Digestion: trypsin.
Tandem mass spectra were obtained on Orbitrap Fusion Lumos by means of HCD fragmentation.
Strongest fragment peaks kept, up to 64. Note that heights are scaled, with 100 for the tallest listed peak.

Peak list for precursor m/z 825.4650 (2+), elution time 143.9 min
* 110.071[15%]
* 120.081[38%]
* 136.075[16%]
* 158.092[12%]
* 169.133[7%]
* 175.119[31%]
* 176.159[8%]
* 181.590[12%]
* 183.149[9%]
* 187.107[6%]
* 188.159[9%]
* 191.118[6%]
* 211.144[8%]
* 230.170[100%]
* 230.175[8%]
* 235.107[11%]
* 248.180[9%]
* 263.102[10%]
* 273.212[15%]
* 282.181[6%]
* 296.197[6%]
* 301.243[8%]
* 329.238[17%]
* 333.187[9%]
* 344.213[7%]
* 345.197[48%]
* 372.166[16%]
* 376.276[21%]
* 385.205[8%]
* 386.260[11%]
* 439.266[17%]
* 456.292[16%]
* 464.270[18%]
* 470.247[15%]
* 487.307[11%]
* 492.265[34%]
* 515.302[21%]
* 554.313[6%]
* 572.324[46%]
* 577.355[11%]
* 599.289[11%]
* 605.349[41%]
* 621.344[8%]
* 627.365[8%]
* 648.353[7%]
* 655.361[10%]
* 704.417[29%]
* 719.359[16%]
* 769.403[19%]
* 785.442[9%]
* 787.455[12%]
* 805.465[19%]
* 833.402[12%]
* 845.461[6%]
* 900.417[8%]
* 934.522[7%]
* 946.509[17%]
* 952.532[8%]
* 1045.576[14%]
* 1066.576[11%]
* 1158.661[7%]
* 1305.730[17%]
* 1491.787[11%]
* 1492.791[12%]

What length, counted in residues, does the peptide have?
Peptide length = 12 residues.

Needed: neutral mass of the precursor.
First m/z − 1.00728, then × 2: 1648.915 Da.

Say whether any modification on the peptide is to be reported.
Yes. To be listed: a TMT 6/10/11-plex tag on the N-terminus.

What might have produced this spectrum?
* (+229.16)-DFLVTFNQPLAR - almost certain

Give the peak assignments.
whole tag 230.170, b1 345.197, b3 605.349, imm. F 120.081, b2 492.265, y1 175.119, b4 704.417, b5 805.465, a2 464.270, y4-17 439.266, y8 946.509, y11 1305.730, y4 456.292, y9 1045.576, b5-18 787.455, y1-17 158.092, a3 577.355, b7 1066.576, internal PL-28 183.149, b6 952.532, internal PL 211.144, y10 1158.661, b6-18 934.522, y7 845.461, internal PLA 282.181

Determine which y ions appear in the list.
y1, y4, y7, y8, y9, y10 and y11.

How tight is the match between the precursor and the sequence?
The theoretical m/z is 825.4643, which gives an error of +0.9 ppm.

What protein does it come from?
Receptor-type tyrosine-protein phosphatase epsilon (PTPRE, A0A8D1THZ7), residues 642 to 653; the same sequence is also encoded elsewhere (other genes: 2).

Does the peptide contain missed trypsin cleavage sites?
No missed cleavages.